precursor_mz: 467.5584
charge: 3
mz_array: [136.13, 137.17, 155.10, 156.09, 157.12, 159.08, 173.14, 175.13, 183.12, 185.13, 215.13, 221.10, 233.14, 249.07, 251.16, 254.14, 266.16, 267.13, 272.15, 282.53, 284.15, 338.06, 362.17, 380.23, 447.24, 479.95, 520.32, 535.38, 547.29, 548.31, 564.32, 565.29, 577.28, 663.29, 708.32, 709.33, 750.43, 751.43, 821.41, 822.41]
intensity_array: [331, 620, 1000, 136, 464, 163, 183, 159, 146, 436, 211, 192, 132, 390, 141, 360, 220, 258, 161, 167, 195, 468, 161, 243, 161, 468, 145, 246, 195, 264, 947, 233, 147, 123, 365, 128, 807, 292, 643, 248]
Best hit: EALEHLC[+57.0215]TYEK[+8.0142] 99%
PTMs: carbamidomethylation on C7 and a heavy SILAC label on K11; Error: +0.0 ppm; From protein: N-alpha-acetyltransferase 15, NatA auxiliary subunit (NAA15, Q9BXJ9); Protein positions: 208-218; Organism: Homo sapiens; Precursor neutral mass: 1399.653 Da; Stretches of unproven order: E1-E4
What each peak is:
136.13	imm Y
137.17	y1-H2O+
155.10	y1+
173.14	a2+
183.12	b2-H2O+
266.16	y2-H2O+
267.13	y2-NH3+
284.15	y2+
447.24	y3+
479.95	y7++
535.38	y8-H2O++
548.31	y4+
708.32	y5+
709.33	y5+ 13C
821.41	y6+
822.41	y6+ 13C

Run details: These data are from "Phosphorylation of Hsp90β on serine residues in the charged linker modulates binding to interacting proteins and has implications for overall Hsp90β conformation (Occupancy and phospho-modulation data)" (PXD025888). Source organism: Homo sapiens. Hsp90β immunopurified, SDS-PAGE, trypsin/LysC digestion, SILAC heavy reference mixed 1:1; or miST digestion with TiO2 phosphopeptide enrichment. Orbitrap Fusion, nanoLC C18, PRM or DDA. Instrument | Orbitrap Fusion. Expect fragment mass errors of up to 0.5 m/z.